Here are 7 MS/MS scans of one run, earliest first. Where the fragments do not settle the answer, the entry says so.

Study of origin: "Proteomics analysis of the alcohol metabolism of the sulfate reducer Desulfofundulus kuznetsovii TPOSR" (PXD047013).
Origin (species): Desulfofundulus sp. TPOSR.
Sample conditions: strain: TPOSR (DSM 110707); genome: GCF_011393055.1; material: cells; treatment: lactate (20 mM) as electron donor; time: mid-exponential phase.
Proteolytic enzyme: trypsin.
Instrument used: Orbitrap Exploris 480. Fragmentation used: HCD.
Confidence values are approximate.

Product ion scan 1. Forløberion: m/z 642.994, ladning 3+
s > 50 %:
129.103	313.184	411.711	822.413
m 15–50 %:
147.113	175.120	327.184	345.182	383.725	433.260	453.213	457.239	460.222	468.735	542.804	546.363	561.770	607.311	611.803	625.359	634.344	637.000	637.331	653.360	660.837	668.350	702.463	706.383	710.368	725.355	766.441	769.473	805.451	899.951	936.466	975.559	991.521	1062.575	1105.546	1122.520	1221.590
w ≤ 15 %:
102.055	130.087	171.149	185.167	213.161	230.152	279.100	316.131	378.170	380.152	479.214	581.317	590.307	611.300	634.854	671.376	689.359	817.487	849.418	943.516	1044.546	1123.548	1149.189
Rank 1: KTDYVVVGENPGS[Formyl]KYDK [70%]; alternatively something unlisted [30%]
Measured neutral mass: 1925.960 Da
Ion assignments:
ion	m/z
y1-H2O	129.103
y7 2+	411.711
y7	822.413
y10	1122.520
b6	706.383
y10 2+	561.770
precursor-NH3 3+	637.331
y12 2+	660.837
y8 2+	468.735
y16 2+	899.951
b5	607.311
y11	1221.590
y8	936.466
precursor-H2O 3+	637.000
y13 2+	710.368
y1	147.113
b10	1105.546
y8-NH3 2+	460.222
y6	725.355
b9	991.521
y11 2+ isotope	611.803
b7	805.451
b3	345.182
y11 2+	611.300
y15 2+	849.418
int TDY	380.152
b2	230.152
immonium E	102.055
y1-NH3	130.087
int DYV	378.170
b6-NH3	689.359

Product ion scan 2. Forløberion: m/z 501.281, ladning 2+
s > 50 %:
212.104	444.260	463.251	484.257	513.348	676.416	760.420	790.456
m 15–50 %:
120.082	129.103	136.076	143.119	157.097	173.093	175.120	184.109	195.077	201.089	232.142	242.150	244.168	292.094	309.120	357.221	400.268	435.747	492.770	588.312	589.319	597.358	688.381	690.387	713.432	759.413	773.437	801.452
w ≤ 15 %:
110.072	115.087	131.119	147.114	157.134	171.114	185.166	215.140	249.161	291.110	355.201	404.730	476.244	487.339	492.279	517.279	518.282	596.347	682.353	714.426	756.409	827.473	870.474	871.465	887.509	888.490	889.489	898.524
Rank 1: NPNYIRPK [99%]
PTMs: none
Matched intensity: 44%
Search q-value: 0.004
Measured neutral mass: 1000.547 Da
Ion assignments:
ion	m/z
y7 2+	444.260
y5	676.416
y6	790.456
y4	513.348
b2	212.104
y1-H2O	129.103
precursor-NH3 2+	492.770
y3	400.268
y7-NH3 2+	435.747
immonium Y	136.076
y2	244.168
a2	184.109
y6-NH3	773.437
b3-NH3	309.120
b2-NH3	195.077
y1	147.114
precursor-H2O 2+	492.279
y7	887.509

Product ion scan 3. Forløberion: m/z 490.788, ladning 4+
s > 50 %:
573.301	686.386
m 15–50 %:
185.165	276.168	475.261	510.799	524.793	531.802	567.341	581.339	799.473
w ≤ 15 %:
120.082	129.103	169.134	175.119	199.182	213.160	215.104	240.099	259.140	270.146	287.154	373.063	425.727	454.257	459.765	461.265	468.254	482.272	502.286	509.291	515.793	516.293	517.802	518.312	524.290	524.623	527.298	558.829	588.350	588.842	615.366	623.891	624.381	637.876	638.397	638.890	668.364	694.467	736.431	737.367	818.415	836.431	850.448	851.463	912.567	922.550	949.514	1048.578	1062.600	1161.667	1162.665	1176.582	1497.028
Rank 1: LVEHKQDVVILLDS[Dehydrated]ITR [50%]; alternatively LVEHKQDVVILLD[Dehydrated]SITR [40%]
Same sequence; the site is what is uncertain.
Source protein: Transcription termination factor Rho (rho, A0A1M6KCL8)
Position in protein: 238-254
Measured neutral mass: 1959.123 Da
Ion assignments (best match):
ion	m/z
y5	573.301
y6	686.386
b9 2+	524.793
b10 2+	581.339
b8 2+	475.261
y2	276.168
a2	185.165
y7	799.473
b9	1048.578
b2	213.160
b8	949.514
b7 2+	425.727
b7	850.448
b10 isotope	1162.665
b10	1161.667
y1	175.119
b11 2+	637.876
y6-H2O	668.364
y2-NH3	259.140
b9-H2O 2+	515.793
y8	912.567
int DV	215.104
y5 2+	287.154

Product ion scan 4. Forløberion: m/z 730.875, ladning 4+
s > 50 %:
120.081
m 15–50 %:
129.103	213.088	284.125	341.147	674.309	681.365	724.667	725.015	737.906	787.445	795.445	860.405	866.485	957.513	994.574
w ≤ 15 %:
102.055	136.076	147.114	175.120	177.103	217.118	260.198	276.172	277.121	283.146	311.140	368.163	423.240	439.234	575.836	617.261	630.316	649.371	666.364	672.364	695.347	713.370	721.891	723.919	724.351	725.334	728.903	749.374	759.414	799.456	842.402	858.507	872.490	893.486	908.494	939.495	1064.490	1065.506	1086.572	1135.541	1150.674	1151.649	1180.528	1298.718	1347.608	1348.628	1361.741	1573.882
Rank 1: FKFPIRTTPEGSIVPDAGFE[Dehydrated]TGTDDLK [25%]; alternatively something unlisted [75%]
Measured neutral mass: 2919.471 Da
Ion assignments:
ion	m/z
immonium F	120.081
y1-H2O	129.103
b14 2+	787.445
b13 2+	737.906
b12 2+	681.365
b18 2+	957.513
y8	860.405
y13 2+	674.309
int PD	213.088
int PDAG	341.147
int PEG	284.125
b2	276.172
b12-H2O 2+	672.364
b13-H2O 2+	728.903
y10	1064.490
y13	1347.608
b14	1573.882
b3	423.240
immonium E	102.055
y1	147.114
b20 2+	1086.572
y2	260.198
y7	749.374
y12-NH3 2+	617.261
b16 2+	893.486
y11	1135.541
y8-H2O	842.402
y6-H2O	630.316
b12	1361.741

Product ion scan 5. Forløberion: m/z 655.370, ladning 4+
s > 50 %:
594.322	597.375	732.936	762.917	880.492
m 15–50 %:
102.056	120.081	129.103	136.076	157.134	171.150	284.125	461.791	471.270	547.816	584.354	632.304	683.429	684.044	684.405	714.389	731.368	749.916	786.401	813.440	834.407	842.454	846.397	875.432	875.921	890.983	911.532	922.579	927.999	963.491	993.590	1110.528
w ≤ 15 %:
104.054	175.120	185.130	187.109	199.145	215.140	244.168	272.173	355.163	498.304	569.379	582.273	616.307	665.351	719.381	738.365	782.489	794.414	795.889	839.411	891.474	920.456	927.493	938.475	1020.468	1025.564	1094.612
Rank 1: E[Methyl]RVVVPADITPAR[Methyl]M[Oxidation]QEVVLAQPR [40%]; alternatively ER[Methyl]VVVPADITPAR[Methyl]M[Oxidation]QEVVLAQPR [30%]; alternatively E[Methyl]RVVVPADITPARM[Oxidation]QE[Methyl]VVLAQPR [5%]; alternatively ER[Methyl]VVVPADITPARM[Oxidation]QE[Methyl]VVLAQPR [5%]; alternatively something unlisted [20%]
Same sequence; the site is what is uncertain.
Source protein: Leucine--tRNA ligase (leuS, A0A6N7IVA9)
Position in protein: 780-802
Measured neutral mass: 2617.451 Da
Ion assignments (best match):
ion	m/z
y13 2+	762.917
b8	880.492
b5	597.375
y14 2+	813.440
y5	584.354
int PAD	284.125
y4	471.270
y6	683.429
y12 2+	714.389
y8	911.532
y16 2+ isotope	927.999
b10 2+	547.816
b9	993.590
immonium E	102.056
a5	569.379
y16 2+	927.493
y2	272.173
y7	782.489
immonium M	104.054
b4	498.304
y1	175.120
b10	1094.612

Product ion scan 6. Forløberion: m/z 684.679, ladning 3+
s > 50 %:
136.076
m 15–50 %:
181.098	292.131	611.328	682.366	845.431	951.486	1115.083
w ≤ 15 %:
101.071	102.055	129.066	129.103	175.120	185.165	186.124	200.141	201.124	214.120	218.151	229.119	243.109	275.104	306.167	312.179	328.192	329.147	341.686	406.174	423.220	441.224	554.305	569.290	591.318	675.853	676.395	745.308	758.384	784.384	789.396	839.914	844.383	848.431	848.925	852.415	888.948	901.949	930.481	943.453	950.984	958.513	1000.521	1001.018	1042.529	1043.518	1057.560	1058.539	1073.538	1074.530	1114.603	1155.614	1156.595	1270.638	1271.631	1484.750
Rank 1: GANIQNILDFEKDYPDAK at M+1 [55%]; alternatively something unlisted [45%]
Measured neutral mass: 2051.015 Da (M+1 peak)
Ion assignments:
ion	m/z
immonium Y	136.076
y1-H2O	129.103
b3	243.109
y2	218.151
a2	101.071
y14-NH3 2+	839.914
y2-H2O	200.141
b2	129.066
y2-NH3	201.124
y13 2+	784.384
y14 2+	848.431
immonium E	102.055

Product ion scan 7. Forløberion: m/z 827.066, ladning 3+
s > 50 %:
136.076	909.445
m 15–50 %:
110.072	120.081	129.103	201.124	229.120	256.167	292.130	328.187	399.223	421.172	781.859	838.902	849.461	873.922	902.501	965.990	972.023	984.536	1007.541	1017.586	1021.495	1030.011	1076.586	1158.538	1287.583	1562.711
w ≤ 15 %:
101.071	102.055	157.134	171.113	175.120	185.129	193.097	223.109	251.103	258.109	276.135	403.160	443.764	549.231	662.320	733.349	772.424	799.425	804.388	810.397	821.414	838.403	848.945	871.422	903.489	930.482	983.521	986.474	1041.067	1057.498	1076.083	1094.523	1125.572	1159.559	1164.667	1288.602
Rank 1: AGYEQIAAIFQETADNEKEH[Oxidation]AK [65%]; alternatively something unlisted [35%]
Measured neutral mass: 2478.176 Da
Ion assignments:
ion	m/z
immonium Y	136.076
y16 2+	909.445
y13 2+	781.859
y15 2+	873.922
y1-H2O	129.103
y17 2+	965.990
immonium F	120.081
y2-NH3	201.124
b4	421.172
immonium H	110.072
y11	1287.583
y18-NH3 2+	1021.495
y14 2+ isotope	838.902
int IAA	256.167
b3	292.130
y10	1158.538
y18 2+	1030.011
y13	1562.711
y14 2+	838.403
b7	733.349
int EQ	258.109
b5	549.231
a2	101.071
int FQ	276.135
y9	1057.498
b8	804.388
int IA-CO	157.134
y19 2+	1094.523
y7	871.422
immonium E	102.055
int IA	185.129
b6	662.320
b4-H2O	403.160